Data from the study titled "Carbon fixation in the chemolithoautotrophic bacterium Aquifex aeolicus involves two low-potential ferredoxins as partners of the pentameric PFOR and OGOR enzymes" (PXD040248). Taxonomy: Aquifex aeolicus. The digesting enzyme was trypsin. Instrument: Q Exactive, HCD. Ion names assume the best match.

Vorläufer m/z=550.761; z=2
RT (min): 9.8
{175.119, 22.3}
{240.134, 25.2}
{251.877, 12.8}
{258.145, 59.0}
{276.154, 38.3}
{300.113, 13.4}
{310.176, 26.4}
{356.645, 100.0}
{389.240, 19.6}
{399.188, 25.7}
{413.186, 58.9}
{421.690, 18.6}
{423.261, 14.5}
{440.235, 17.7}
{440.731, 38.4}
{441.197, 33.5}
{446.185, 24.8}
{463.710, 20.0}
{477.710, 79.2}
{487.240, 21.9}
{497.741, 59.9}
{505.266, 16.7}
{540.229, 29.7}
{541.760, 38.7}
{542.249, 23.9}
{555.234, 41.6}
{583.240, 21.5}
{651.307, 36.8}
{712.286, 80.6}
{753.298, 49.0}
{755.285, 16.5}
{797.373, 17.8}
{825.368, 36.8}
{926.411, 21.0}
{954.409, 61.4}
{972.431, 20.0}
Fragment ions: 276.15 is y2 +EK | 389.24 is y3 +L | 446.19 is b3 +C(+57.02)RE | 583.24 is b4 +H | 712.29 is b5 +E | 356.65 is b5++ | 825.37 is b6 +L | 413.19 is b6++ | 954.41 is b7 +E | 477.71 is b7++ | 258.15 is y2-H2O | 300.11 is b2-NH3 | 797.37 is a6 | 926.41 is a7 | 541.76 is prec-H2O++ | 542.25 is prec-NH3++
Top candidate: C(+57.02)REHELEK
Match probability: 98%
Mods: carbamidomethylation on C1; Molecular formula: C44H73N15O16S; Calculated mass: 1099.5080 Da; Explained intensity: 56%; Bond coverage: 5 of 7; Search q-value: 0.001; From protein: Hydrogenase regulation HoxX (hoxX, O67224)